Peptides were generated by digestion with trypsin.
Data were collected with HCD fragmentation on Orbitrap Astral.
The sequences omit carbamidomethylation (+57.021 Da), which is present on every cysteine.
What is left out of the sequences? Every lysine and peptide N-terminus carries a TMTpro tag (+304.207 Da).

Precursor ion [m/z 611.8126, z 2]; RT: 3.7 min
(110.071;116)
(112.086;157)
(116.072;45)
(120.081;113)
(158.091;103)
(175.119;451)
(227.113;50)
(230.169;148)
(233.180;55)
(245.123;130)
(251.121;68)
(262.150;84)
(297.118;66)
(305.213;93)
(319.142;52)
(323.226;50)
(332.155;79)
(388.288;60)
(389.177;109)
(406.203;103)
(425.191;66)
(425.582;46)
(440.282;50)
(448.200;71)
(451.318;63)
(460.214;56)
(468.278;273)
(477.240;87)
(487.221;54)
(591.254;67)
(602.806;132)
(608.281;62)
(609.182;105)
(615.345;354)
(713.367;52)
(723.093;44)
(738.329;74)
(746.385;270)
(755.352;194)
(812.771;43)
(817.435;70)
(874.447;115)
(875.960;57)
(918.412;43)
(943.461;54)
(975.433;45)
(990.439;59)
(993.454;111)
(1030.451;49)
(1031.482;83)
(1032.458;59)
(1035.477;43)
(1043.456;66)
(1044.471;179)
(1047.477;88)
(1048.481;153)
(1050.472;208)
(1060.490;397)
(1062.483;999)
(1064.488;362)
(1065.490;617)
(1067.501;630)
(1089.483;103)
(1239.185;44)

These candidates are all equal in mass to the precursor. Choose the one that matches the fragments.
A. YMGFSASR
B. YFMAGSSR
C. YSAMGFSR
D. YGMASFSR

Select B (YFMAGSSR). How many b and y ions does each candidate match? 4 for A, 11 for B, 4 for C and 4 for D.

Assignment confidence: very high
What each peak is: Imm-R-NH3 = 112.086; Imm-F = 120.081; y1-NH3 = 158.091; y1 = 175.119; y2-NH3 = 245.123; y2 = 262.150; cleaved tag = 305.213; y3-NH3 = 332.155; y4-NH3 = 389.177; y4 = 406.203; a1 = 440.282; y5-NH3 = 460.214; b1 = 468.278; y5 = 477.240; y6-NH3 = 591.254; prec-H2O++ = 602.806; y6 = 608.281; b2 = 615.345; y7-NH3 = 738.329; b3 = 746.385; y7 = 755.352; b4 = 817.435; b5 = 874.447; b6-H2O = 943.461